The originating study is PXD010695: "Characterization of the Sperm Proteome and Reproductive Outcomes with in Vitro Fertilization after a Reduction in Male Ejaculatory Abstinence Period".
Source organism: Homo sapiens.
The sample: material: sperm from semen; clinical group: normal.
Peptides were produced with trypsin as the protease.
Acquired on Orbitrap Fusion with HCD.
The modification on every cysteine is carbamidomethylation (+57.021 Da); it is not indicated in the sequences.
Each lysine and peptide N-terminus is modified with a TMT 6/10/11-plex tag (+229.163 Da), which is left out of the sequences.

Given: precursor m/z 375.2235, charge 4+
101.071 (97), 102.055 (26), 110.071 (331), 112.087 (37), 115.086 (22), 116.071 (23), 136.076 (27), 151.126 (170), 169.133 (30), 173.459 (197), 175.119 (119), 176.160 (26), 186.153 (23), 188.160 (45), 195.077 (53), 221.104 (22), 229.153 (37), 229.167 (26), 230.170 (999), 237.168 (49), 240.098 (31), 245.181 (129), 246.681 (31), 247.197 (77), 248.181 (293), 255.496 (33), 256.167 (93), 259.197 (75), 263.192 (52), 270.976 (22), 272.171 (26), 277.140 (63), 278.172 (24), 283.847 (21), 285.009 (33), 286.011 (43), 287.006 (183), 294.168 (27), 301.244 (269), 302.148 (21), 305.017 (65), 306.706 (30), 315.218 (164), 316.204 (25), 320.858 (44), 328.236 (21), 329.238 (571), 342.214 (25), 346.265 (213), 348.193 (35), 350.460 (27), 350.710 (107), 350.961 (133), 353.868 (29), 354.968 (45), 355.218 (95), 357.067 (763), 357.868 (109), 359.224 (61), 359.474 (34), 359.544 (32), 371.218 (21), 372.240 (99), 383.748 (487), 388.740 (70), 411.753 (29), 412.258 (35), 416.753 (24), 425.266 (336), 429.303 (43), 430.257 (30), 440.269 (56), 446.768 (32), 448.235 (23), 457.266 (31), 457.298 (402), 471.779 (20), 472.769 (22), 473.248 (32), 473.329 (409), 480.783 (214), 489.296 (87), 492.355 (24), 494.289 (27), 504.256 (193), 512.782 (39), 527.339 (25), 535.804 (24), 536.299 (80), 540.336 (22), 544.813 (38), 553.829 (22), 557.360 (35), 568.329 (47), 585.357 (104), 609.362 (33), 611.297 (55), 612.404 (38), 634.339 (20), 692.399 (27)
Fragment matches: 101.071 [imm Q]; 110.071 [imm H]; 112.087 [imm R-NH3]; 230.170 [whole tag]; 237.168 [y2^2]; 256.167 [y4^3]; 301.244 [a1]; 306.706 [y3-NH3^2]; 315.218 [y3^2]; 329.238 [b1]; 359.224 [p-CH4SO^4]; 359.474 [p-CH4SO^4 iso1]; 383.748 [y4^2]; 425.266 [y5-CH4SO^2]; 429.303 [a2]; 440.269 [b2-NH3]; 457.266 [y5^2]; 457.298 [b2]; 473.329 [y2]; 512.782 [y6-NH3^2]; 557.360 [a3]; 568.329 [b3-NH3]; 585.357 [b3]; 612.404 [y3-NH3]
Peptide: VQQM(+15.99)HRPK (very high)
Theoretical neutral mass: 1496.8651 Da
Precursor mass error: -0.2 ppm
Explained intensity: 48%
Backbone bonds with an ion: 6 of 7
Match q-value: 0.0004
Taxon: Homo sapiens
Neutral mass: 1496.865 Da
Order not fixed by the main ion series: P7-K8